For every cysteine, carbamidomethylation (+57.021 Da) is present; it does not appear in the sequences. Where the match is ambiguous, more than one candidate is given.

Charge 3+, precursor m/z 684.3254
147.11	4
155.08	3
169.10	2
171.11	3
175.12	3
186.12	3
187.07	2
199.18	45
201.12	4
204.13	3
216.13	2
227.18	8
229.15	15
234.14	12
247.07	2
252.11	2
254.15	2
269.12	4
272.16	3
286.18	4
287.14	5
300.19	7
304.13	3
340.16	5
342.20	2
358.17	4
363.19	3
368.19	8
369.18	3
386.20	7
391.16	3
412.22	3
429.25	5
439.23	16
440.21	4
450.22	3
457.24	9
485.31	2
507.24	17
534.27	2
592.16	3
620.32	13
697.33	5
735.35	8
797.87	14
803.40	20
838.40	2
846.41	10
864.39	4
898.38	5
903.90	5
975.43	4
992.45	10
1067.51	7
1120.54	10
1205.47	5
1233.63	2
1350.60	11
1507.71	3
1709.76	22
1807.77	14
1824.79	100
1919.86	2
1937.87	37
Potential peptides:
1) LLDDSNCLKQEDIGSESK, probability 0.99
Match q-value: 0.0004
Protein's organism: Nematostella vectensis
Observed mass: 2049.954 Da
Order not shown by the fragments: none
Fragment ions: y1 = 147.11, internal IG = 171.11, a2 = 199.18, y2-H2O = 216.13, b2 = 227.18, y2 = 234.14, b3 = 342.20, y3 = 363.19, internal KQE-H2O = 368.19, internal KQE = 386.20, y4 = 450.22, y5 = 507.24, y6 = 620.32, y12^2 = 697.33, y7 = 735.35, y14^2 = 797.87, y8 = 864.39, y16-H2O^2 = 903.90, y9-NH3 = 975.43, y9 = 992.45, y10 = 1120.54, y11 = 1233.63, y13 = 1507.71, y15 = 1709.76, y16-NH3 = 1807.77, y16 = 1824.79, y17-H2O = 1919.86, y17 = 1937.87

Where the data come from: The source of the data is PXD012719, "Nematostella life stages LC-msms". Taxonomy: Nematostella vectensis. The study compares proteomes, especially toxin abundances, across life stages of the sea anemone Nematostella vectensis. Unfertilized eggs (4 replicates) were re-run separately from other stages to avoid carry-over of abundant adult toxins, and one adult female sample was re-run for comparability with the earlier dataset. The digestion used trypsin. Instrument used: Q Exactive. Fragment m/z values are singly charged equivalents where a charge could be assigned, and as recorded otherwise.